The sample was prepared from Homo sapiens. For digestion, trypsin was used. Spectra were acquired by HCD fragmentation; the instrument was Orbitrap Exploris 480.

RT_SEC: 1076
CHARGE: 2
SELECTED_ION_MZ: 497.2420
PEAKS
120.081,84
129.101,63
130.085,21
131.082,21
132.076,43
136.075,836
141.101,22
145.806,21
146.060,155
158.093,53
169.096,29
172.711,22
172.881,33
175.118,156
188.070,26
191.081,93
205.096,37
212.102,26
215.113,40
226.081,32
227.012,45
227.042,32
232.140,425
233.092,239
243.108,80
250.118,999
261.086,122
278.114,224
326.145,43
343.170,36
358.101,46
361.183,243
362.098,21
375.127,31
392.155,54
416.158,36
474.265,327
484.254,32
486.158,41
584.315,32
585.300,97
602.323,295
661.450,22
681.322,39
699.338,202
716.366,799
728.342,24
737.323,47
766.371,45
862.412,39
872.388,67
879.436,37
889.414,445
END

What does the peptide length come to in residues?
Length: 8 residues.

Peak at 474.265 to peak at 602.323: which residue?
The separation is 128.058, consistent with glutamine (Q) at residue mass 128.059.

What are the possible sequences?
{"NYNQLEGR": 0.99}

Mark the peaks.
- y1, 175.118
- y2, 232.140
- y3, 361.183
- y4, 474.265
- y5, 602.323
- y6, 716.366
- y7, 879.436
- b2, 278.114
- b3, 392.155
- y1-NH3, 158.093
- y2-NH3, 215.113
- y3-H2O, 343.170
- y5-H2O, 584.315
- y5-NH3, 585.300
- y6-NH3, 699.338
- b2-NH3, 261.086
- b3-NH3, 375.127
- a2, 250.118
- int. NQ, 243.108
- immonium Y, 136.075